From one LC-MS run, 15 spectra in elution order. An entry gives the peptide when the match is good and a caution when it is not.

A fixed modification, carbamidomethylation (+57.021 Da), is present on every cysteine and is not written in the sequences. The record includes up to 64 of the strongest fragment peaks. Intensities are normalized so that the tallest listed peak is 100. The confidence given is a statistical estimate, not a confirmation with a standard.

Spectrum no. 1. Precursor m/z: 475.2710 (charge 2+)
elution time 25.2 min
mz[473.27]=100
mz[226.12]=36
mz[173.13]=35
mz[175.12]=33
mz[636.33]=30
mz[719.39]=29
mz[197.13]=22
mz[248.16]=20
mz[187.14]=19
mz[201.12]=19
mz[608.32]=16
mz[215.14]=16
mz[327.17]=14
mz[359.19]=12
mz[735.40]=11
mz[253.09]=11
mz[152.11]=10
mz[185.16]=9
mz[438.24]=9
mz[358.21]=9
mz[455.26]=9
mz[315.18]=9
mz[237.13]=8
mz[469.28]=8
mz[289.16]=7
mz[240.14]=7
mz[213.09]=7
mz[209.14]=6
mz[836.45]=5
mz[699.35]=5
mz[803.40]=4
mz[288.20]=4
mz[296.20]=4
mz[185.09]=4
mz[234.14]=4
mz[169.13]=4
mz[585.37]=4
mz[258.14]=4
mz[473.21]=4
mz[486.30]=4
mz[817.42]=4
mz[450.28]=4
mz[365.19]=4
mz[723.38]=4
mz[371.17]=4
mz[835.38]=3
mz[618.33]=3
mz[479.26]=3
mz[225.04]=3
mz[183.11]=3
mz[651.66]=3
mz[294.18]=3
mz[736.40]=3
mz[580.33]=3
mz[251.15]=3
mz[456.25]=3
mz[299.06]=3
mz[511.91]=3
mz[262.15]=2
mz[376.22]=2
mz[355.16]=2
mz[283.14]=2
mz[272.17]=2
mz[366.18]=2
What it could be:
1) LTVYPQTK, near certain, 99%
Peaks accounted for: y4 473.27, internal PQ 226.12, internal TV-CO 173.13, y5 636.33, b2-H2O 197.13, y2 248.16, a2 187.14, internal TV 201.12, b2 215.14, internal PQT 327.17, y3-NH3 359.19, y6 735.40, y3-H2O 358.21, y4-H2O 455.26, y7 836.45, b3-H2O 296.20, y5-H2O 618.33, internal TV-H2O 183.11, y4-NH3 456.25, y3 376.22

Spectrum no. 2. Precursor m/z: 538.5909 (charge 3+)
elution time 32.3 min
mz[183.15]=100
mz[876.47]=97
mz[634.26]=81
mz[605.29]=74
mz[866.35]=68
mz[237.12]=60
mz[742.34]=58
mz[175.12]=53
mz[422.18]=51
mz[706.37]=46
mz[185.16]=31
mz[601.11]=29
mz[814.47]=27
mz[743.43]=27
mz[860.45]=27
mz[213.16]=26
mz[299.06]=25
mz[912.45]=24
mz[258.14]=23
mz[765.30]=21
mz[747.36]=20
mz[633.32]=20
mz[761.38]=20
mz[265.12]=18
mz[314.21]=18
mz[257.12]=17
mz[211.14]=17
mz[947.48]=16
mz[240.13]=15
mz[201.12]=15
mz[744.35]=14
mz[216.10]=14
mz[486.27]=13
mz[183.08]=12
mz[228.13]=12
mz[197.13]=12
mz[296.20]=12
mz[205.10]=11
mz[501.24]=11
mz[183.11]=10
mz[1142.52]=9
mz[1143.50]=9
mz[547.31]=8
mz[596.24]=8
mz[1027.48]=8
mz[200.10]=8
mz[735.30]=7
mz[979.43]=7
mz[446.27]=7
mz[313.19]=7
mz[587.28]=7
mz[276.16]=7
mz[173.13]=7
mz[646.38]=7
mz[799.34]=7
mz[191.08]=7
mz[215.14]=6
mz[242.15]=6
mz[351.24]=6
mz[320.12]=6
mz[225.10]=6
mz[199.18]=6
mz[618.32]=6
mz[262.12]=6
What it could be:
1) PIGGFDDGLHSQNEK, near certain, 99%
Peaks accounted for: a2 183.15, y5 605.29, y6 742.34, y8 912.45, y2-H2O 258.14, b2 211.14, internal IGG 228.13, y4-NH3 501.24, y10 1142.52, y9 1027.48, b6 587.28, y2 276.16, internal GFD 320.12, internal GGF 262.12

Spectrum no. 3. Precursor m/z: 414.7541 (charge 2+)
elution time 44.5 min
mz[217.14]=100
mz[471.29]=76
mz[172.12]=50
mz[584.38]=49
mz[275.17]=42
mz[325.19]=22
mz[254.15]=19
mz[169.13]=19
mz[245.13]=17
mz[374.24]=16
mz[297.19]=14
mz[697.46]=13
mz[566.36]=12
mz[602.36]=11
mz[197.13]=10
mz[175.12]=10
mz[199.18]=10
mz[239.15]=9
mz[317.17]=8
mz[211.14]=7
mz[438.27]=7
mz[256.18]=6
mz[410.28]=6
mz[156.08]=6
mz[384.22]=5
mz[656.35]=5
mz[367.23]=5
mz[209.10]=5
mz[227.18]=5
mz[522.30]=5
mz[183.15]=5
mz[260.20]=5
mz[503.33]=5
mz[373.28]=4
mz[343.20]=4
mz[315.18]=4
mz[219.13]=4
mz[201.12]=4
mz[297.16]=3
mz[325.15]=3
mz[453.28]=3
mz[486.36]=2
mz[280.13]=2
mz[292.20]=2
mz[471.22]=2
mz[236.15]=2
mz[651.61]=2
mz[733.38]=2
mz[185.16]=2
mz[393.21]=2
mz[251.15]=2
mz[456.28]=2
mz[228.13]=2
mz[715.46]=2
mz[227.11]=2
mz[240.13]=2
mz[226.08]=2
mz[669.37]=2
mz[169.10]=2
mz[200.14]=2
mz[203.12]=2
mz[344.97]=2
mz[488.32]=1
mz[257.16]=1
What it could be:
1) MILPVGAK, near certain, 99%
Peaks accounted for: a2 217.14, y5 471.29, y6 584.38, y3 275.17, internal PVGA 325.19, internal PVG 254.15, internal PV-CO 169.13, b2 245.13, y4 374.24, y7 697.46, internal PV 197.13, internal IL-CO 199.18, internal LP 211.14, internal LPVG 367.23, internal IL 227.18, internal LP-CO 183.15, y2-NH3 201.12, y5++ 236.15, internal VGA 228.13, y2-H2O 200.14, y3-H2O 257.16

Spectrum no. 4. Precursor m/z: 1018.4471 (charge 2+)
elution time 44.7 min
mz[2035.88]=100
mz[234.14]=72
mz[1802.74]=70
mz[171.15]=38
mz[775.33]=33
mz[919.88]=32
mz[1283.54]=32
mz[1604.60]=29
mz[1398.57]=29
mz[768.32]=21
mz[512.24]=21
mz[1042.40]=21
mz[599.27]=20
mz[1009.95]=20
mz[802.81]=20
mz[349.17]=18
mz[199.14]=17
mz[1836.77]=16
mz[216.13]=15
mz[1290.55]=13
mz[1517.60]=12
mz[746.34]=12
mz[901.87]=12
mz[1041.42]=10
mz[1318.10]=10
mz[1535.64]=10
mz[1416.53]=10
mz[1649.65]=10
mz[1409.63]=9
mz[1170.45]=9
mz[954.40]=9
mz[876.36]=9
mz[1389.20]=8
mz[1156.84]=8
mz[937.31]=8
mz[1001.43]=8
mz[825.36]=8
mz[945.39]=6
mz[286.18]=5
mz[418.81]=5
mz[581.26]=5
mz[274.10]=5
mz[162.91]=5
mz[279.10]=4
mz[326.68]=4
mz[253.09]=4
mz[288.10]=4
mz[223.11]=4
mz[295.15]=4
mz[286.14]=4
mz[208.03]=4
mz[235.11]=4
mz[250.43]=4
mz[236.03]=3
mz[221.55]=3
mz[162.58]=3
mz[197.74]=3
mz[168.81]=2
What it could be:
1) VVSTGGHDLESGEFSYDSK with a sodium ion in place of a proton (+21.982 Da) (unlocalised), very likely, 90%
Peaks accounted for: prec 2035.88, y2 234.14, b17 1802.74, a2 171.15, y11 1283.54, y12 1398.57, y13++ 768.32, y4 512.24, y5 599.27, prec-NH3++ 1009.95, y3 349.17, b2 199.14, y2-H2O 216.13, b13 1290.55, y13-H2O 1517.60, y6 746.34, b17++ 901.87, y9 1041.42, y13 1535.64, y15 1649.65, y10 1170.45, y8 954.40, b18++ 945.39, b3 286.18, y5-H2O 581.26, internal ESG 274.10, internal YD 279.10, internal HD 253.09, internal FS 235.11

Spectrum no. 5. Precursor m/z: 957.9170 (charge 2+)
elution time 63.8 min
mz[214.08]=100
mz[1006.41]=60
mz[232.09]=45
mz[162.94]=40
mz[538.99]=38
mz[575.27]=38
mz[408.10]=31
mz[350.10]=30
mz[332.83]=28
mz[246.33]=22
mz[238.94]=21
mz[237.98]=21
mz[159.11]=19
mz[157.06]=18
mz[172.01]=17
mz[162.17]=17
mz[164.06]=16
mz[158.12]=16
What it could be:
1) SSGMDGSAGQSLYVANHAY, toss-up, 60%
Peaks accounted for: b3-H2O 214.08, b3 232.09, y5 575.27, b2-H2O 157.06

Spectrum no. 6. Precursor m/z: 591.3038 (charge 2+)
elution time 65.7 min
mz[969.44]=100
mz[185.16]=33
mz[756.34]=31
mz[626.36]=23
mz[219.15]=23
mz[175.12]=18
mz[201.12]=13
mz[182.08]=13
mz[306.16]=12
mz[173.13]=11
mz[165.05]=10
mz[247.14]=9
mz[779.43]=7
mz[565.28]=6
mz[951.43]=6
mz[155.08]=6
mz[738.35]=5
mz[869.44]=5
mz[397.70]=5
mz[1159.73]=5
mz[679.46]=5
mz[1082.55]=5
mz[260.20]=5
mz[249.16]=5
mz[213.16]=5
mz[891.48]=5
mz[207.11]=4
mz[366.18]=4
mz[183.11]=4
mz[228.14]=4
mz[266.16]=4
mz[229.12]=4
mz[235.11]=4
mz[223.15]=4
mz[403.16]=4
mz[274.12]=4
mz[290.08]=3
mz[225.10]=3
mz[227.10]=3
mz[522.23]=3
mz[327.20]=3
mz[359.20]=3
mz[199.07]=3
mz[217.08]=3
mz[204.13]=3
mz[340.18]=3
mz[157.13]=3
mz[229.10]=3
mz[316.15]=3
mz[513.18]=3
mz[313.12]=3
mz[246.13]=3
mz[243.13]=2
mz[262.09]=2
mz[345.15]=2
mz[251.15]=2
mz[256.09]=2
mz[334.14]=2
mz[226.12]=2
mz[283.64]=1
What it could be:
1) VLGGVSFSEMR, near certain, 99%
Peaks accounted for: y9 969.44, a2 185.16, y6 756.34, y1 175.12, y2 306.16, y9-H2O 951.43, b2 213.16, internal SF-CO 207.11, internal LGG 228.14, internal SF 235.11, y4 522.23, b4 327.20, internal SE-H2O 199.07, internal SE 217.08

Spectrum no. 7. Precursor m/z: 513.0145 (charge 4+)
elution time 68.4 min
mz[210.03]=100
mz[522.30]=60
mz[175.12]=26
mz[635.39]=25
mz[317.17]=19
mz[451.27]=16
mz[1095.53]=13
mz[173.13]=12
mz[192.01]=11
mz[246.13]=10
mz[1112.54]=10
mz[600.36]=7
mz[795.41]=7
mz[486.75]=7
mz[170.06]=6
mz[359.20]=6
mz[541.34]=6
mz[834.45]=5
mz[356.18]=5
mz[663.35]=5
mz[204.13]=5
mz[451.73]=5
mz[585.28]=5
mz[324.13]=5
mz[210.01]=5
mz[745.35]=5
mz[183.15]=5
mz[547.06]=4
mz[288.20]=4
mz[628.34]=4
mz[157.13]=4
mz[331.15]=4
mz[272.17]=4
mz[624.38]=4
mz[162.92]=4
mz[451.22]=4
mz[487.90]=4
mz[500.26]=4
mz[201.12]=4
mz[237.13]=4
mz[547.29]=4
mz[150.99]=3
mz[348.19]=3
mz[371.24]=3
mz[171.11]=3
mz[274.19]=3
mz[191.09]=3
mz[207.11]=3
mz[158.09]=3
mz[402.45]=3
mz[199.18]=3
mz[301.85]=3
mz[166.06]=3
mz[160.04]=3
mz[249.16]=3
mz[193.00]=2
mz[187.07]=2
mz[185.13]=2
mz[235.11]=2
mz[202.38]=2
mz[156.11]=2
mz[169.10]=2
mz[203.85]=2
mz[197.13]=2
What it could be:
1) NPHVHLIGEDAACIAYIR, very likely, 90%
Peaks accounted for: y4 522.30, y1 175.12, y5 635.39, y3 451.27, b10-NH3 1095.53, b10 1112.54, y6 795.41, b5 585.28, y2 288.20, b3-H2O 331.15, internal IAY 348.19, y1-NH3 158.09

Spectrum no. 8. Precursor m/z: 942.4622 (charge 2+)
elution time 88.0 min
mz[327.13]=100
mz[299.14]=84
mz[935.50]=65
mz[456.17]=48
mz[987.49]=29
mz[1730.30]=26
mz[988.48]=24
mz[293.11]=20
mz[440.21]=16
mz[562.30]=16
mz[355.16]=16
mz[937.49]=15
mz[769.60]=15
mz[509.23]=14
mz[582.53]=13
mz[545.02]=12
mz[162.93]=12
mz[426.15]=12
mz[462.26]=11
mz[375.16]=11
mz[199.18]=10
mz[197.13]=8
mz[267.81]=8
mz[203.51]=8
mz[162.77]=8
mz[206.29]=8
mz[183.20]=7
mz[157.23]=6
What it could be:
1) YYEILNTPEQACALAK, likely, 75%
Peaks accounted for: b2 327.13, a2 299.14, b3 456.17, y9 987.49, internal YE 293.11, y5 562.30, internal PEQ 355.16

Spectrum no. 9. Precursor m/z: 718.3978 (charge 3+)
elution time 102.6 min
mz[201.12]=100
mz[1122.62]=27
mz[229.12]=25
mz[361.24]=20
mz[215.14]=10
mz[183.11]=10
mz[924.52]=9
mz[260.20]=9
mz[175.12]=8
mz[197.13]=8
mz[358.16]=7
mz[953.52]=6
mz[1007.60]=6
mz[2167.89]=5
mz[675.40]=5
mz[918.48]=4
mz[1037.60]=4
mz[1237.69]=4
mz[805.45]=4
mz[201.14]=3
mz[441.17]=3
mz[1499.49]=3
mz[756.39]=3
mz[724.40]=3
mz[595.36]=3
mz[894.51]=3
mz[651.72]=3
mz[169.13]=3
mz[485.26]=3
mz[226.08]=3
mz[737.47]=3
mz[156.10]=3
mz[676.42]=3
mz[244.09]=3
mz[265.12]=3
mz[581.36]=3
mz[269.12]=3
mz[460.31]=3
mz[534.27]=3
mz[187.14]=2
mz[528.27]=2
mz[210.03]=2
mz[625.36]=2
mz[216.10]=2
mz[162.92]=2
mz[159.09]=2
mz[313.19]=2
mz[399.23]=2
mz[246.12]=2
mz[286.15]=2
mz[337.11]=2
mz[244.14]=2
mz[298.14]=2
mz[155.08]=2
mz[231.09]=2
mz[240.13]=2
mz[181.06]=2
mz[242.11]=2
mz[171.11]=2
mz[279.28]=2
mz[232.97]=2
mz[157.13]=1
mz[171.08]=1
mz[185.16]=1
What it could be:
1) DLEIERPVLGLNENTVKTL, very likely, 90%
Peaks accounted for: a2 201.12, b10 1122.62, b2 229.12, y3 361.24, y2-H2O 215.14, internal PV 197.13, b3 358.16, y6 675.40, y8 918.48, b6 756.39, internal PV-CO 169.13, internal LEIE 485.26, internal NE-H2O 226.08, internal NE 244.09, y4 460.31, internal EIER 528.27, internal NT 216.10, internal IER 399.23, internal ER 286.15, internal LG 171.11

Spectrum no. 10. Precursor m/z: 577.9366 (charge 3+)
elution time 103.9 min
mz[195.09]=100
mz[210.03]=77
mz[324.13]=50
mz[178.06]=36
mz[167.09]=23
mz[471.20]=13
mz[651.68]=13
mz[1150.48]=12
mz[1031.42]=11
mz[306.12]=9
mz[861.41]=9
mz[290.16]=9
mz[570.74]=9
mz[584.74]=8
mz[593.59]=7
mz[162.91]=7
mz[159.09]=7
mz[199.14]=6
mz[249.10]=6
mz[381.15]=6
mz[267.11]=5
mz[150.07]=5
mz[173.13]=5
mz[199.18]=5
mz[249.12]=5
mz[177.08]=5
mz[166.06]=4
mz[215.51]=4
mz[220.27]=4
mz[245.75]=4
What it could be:
1) GHEFMWNEHLGYVL, likely, 80%
Peaks accounted for: b2 195.09, b3 324.13, a2 167.09, b4 471.20, b8 1031.42, b3-H2O 306.12, b9++ 584.74, Imm-W 159.09, internal HE-H2O 249.10, internal NEH 381.15, internal HE 267.11, b2-H2O 177.08

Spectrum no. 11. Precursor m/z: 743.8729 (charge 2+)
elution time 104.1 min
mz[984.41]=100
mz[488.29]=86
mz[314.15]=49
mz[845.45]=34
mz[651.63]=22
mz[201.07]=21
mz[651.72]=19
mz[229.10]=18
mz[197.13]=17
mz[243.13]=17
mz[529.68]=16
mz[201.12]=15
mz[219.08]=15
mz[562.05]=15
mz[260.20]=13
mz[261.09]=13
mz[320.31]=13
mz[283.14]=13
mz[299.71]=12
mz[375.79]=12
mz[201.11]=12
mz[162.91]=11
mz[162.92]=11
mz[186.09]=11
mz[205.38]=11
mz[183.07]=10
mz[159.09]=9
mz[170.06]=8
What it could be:
1) MSLFYANATPMLK, likely, 80%
Peaks accounted for: y4 488.29, b3-H2O 314.15, y8 845.45, b2-H2O 201.07, b2 219.08, y2 260.20

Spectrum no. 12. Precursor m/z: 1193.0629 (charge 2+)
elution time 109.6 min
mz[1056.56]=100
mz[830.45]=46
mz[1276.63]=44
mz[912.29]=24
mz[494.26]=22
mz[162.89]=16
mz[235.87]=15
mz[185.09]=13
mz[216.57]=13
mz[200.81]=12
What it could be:
1) QSVTLACYADGYPEPTVTWAR, toss-up, 60%
Peaks accounted for: y9 1056.56, y7 830.45, y11 1276.63

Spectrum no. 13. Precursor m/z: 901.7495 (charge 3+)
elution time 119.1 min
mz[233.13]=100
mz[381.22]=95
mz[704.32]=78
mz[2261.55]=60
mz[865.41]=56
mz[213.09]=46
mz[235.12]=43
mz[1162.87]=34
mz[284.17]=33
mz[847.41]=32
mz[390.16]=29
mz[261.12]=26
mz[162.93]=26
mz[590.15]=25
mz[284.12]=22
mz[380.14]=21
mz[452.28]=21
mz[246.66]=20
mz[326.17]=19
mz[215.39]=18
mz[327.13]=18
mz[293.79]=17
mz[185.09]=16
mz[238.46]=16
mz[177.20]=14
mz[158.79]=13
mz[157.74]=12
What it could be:
1) PYESQVFSLDNPDAFQSFYSPHK, very likely, 90%
Peaks accounted for: a2 233.13, y3 381.22, b6 704.32, y7 865.41, internal PD 213.09, internal PH 235.12, y2 284.17, y7-H2O 847.41, b3 390.16, b2 261.12, internal PDA 284.12, internal YES 380.14, internal DNP 327.13, internal SP 185.09

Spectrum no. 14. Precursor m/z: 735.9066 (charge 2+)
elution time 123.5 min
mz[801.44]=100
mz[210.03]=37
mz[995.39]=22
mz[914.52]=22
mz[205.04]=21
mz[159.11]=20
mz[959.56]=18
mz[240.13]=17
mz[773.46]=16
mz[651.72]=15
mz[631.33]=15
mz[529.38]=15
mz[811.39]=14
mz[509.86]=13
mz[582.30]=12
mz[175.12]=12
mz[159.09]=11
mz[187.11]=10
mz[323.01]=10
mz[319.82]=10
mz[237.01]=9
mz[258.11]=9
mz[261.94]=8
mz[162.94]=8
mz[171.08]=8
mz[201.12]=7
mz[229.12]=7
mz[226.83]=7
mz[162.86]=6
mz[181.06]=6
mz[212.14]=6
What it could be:
1) SVAGEIIGLGNVWR, very likely, 90%
Peaks accounted for: y7 801.44, y8 914.52, a2 159.11, b3-H2O 240.13, y5 631.33, y1 175.12, Imm-W 159.09, b2 187.11, internal AGE 258.11

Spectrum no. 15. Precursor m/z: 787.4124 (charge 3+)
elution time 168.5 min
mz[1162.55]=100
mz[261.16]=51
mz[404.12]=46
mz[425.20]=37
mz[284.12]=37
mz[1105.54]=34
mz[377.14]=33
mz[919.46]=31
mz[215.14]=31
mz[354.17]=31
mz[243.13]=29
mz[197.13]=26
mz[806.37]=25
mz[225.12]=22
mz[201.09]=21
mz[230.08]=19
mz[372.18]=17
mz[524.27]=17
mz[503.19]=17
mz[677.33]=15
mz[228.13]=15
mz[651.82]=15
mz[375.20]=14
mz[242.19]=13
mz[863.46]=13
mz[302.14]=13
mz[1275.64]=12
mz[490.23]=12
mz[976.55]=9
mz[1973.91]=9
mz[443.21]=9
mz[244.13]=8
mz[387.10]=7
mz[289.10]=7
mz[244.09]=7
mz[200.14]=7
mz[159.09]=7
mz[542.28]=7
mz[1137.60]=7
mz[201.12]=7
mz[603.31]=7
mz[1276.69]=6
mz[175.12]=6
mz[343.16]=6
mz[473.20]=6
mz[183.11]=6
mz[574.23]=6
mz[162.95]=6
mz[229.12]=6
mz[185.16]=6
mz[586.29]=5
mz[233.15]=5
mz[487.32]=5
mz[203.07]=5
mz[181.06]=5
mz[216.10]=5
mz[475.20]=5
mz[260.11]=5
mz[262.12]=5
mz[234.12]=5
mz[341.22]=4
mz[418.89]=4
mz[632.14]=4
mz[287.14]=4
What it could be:
1) ELEAVCQDVLNLLDNFLIKN, very likely, 90%
Peaks accounted for: y2 261.16, internal CQD 404.12, b4-H2O 425.20, internal DNF 377.14, a2 215.14, b3-H2O 354.17, b2 243.13, b2-H2O 225.12, b3 372.18, b5-H2O 524.27, internal VCQD 503.19, internal NFL 375.20, y7 863.46, internal LDNF 490.23, y8 976.55, b4 443.21, y2-NH3 244.13, b5 542.28, internal QDV 343.16, y4 487.32, internal LNL 341.22

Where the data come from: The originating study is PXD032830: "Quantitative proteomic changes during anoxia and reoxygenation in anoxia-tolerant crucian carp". Tissue lysis, acetone precipitation, reduction and alkylation, trypsin digestion, ZipTip C18 cleanup; nano-LC on a 50 cm PepMap C18 column with a Q Exactive, data-dependent top-10 HCD, label-free quantification. Recorded for this sample: organism: Carassius carassius. The sample was digested using trypsin. Tandem mass spectra were obtained on Q Exactive.